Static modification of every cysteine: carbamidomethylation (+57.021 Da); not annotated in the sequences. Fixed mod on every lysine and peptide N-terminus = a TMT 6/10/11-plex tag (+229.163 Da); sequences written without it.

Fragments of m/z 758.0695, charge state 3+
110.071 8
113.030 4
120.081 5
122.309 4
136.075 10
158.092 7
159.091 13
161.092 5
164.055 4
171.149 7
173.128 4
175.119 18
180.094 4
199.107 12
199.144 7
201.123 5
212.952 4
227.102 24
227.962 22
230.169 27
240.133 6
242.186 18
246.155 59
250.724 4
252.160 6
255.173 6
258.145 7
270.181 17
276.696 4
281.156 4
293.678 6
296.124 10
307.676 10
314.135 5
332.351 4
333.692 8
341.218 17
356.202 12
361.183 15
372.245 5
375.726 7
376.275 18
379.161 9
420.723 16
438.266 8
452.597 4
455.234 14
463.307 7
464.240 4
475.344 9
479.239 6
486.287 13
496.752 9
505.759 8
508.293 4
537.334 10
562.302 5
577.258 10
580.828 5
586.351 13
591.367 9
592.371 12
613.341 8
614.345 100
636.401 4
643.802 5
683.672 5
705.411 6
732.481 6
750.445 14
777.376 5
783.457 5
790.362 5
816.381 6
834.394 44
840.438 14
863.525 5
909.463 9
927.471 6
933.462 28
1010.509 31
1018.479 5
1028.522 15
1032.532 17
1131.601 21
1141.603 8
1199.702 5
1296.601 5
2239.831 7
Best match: AANQPESTIVVVGTVTDDAR (confidence 99%)
Elemental formula: C93[13C]4H163N26[15N]O35; Calculated mass: 2271.1909 Da; Error: -1.9 ppm; Matched intensity: 56%; Bonds covered: 15 of 19; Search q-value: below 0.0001
Labelled peaks:
614.345 → b4
246.155 → y2
834.394 → y8
1010.509 → b8-H2O
933.462 → y9
230.169 → tag ion
227.102 → int. PE
1131.601 → y11
175.119 → y1
1032.532 → y10
1028.522 → b8
361.183 → y3
840.438 → b6
486.287 → b3
586.351 → a4
199.107 → int. PE-CO
296.124 → int. PES-H2O
577.258 → y5
909.463 → b7-H2O
1141.603 → b9
171.149 → int. VV-CO
258.145 → int. VGT
158.092 → y1-NH3
199.144 → int. VV
816.381 → y8-H2O
927.471 → b7
240.133 → int. VGT-H2O
372.245 → b2
777.376 → y7
201.123 → int. TV
314.135 → int. PES
173.128 → int. TV-CO

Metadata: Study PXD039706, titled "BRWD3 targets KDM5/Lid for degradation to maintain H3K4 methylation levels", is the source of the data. This sample is of Drosophila melanogaster origin. Recorded for this sample: material: embryos; time: 18-24 h after egg laying; extract: anti-HA immunoprecipitation; mixed conditions: BRWD3-HA IP and Oregon-R control IP, 3 replicates each. The proteins were cleaved with trypsin. Acquisition details: instrument Orbitrap Fusion, fragmentation HCD.